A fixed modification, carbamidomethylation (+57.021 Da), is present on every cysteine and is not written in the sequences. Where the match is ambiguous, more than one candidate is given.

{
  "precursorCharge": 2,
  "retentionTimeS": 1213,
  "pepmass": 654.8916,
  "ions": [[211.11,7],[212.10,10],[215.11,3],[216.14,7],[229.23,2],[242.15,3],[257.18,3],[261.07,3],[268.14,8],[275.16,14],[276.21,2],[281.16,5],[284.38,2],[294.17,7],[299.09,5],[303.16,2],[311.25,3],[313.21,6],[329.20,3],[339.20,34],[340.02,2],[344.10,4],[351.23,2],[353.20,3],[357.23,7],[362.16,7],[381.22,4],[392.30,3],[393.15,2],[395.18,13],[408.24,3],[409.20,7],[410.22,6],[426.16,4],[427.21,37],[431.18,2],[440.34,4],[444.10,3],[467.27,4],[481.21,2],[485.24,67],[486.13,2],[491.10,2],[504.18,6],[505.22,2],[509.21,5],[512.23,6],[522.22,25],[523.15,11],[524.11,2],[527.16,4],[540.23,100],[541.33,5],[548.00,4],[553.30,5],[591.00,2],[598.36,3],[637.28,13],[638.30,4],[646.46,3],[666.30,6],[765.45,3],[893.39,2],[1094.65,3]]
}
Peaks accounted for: 215.11 -> b2, 303.16 -> y2, 440.34 -> y3, 527.16 -> b5-NH3, 553.30 -> y4, 666.30 -> y5, 765.45 -> y6, 1094.65 -> y9
Likeliest peptide: ITSNQVILHKR - 0.90
Modified residues: none
Monoisotopic mass: 1307.7674 Da
Mass error: +1.0 ppm
Bond coverage: 6 of 10
From protein: Plipastatin synthase subunit E (ppsE, O31827)
Organism: Bacillus subtilis
Neutral mass: 1307.769 Da

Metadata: Sample organism: Bacillus subtilis subsp. subtilis NCIB 3610 = ATCC 6051 = DSM 10. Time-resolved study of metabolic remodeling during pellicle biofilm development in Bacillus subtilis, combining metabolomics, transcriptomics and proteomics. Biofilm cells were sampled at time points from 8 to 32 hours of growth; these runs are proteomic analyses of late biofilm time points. The sample: strain: NCIB 3610; material: pellicle biofilm cells; time: 32 h. The peptides come from proteins digested with trypsin. Ion dissociation was performed by HCD. The fragment scans are low resolution (about ±0.5 m/z).